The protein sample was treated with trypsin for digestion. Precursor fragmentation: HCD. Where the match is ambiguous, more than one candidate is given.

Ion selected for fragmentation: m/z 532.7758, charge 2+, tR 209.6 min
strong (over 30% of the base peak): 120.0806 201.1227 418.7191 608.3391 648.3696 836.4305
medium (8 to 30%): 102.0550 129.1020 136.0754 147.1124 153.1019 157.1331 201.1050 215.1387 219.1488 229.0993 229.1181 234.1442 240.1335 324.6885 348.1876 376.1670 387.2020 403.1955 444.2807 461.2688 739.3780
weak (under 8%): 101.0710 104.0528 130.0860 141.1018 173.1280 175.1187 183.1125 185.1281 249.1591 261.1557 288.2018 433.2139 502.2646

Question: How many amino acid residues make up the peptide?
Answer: It contains 9 residues.

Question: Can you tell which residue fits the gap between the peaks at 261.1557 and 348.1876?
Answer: A difference of 87.0319 is observed; it matches serine (S), residue mass 87.0320.

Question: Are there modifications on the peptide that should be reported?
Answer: No reportable modification.

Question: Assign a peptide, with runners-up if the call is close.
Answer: DLPMFLSNK (very strong, 99%)

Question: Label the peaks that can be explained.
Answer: 201.1227 a2, 418.7191 y7^2+, 836.4305 y7, 608.3391 y5, 120.0806 imm. F, 201.1050 internal-PM-CO, 129.1020 y1-H2O, 739.3780 y6, 229.0993 internal-PM, 147.1124 y1, 348.1876 y3, 229.1181 b2, 461.2688 y4, 376.1670 internal-PMF, 130.0860 y1-NH3, 104.0528 imm. M, 261.1557 y2

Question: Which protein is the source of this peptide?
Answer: Sperm-associated antigen 1 (SPAG1, Q07617), residues 836 to 844.

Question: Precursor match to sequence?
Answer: Calculated m/z: 532.7759; error: -0.2 ppm.